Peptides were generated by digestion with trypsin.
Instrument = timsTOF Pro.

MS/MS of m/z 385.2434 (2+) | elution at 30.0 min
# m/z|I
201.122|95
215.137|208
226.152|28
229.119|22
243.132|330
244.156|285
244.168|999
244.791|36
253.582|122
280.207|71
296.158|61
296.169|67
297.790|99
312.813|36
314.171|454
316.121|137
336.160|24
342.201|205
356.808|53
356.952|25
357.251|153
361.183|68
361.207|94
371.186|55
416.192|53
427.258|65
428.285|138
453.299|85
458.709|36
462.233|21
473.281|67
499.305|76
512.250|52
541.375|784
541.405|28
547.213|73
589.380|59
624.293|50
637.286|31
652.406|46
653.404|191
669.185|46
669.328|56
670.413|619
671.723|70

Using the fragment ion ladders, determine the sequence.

With m/z 385.2434 and charge 2+, the precursor has a neutral mass of 768.472 Da.

y ladder as read from the C-terminus, with water plus a proton (19.018) as the base:
y2 244.168: +225.150 = possibly K + P
y3 357.251: +113.083 = L/I
y4 428.285: +71.034 = A
y5 541.375: +113.090 = L/I
y6 670.413: +129.038 = E
Delta (MH+ - last y): 99.07 = V

The b ions, taken from the N-terminus, build up from a proton (1.007):
b2 229.119: +228.112 = possibly D + L/I, or E + V, or M + P
b3 342.201: +113.082 = L/I

That gives VELAL<gap 225.150>; these steps do not settle the rest. Mass does not tell L from I, so L stands for either.

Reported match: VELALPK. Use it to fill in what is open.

- PK: calculated 225.148, observed 225.150
The peptide's calculated mass is 768.475 Da.

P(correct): 0.99
Annotated peaks:
* 244.168 = y2
* 541.375 = y5
* 670.413 = y6
* 314.171 = int ELA
* 342.201 = b3
* 357.251 = y3
* 428.285 = y4
* 201.122 = a2
* 427.258 = int ELAL
* 652.406 = y6-H2O
* 229.119 = b2